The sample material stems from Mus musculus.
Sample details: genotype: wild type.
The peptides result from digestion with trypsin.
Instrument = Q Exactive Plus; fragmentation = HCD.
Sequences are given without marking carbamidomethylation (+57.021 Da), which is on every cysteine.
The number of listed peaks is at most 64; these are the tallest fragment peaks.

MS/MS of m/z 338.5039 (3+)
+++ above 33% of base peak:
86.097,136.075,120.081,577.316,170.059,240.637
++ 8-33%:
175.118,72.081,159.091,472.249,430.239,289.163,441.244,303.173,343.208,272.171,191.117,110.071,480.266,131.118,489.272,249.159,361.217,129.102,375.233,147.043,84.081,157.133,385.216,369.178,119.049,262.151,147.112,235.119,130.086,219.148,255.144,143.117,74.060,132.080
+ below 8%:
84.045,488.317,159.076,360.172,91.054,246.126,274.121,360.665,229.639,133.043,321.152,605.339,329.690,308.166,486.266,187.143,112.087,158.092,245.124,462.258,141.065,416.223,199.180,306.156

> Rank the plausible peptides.
YICPHAPR 99%

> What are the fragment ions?
86.097 imm. L/I, 136.075 imm. Y, 577.316 y(5)+, 240.637 y(4)++, 175.118 y(1)+, 289.163 y(5)++, 343.208 y(3)+, 272.171 y(2)+, 110.071 imm. H, 480.266 y(4)+, 249.159 a(2)+, 369.178 y(6)++, 235.119 int(PH), 255.144 y(2)-NH3+, 246.126 int(IC-CO), 274.121 int(IC), 360.665 y(6)-NH3++, 133.043 imm. C(cam), 112.087 imm. R-NH3, 158.092 y(1)-NH3+, 462.258 y(4)-H2O+, 306.156 int(PHA)